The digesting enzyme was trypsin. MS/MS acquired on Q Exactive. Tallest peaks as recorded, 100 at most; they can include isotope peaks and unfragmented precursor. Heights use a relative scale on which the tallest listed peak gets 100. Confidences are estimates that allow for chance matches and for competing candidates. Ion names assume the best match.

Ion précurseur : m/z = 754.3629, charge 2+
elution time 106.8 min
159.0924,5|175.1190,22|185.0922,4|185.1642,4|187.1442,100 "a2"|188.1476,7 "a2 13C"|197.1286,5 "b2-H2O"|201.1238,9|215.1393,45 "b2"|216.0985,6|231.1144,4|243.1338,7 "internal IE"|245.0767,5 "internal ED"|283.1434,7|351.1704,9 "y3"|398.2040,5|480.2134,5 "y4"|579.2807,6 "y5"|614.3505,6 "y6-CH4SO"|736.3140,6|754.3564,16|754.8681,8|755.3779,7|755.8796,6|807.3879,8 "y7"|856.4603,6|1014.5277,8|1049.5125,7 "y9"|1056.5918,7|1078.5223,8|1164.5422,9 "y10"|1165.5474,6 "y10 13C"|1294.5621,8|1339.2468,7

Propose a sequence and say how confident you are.
1) TIEDELEVVEGM(+15.99)K: 99%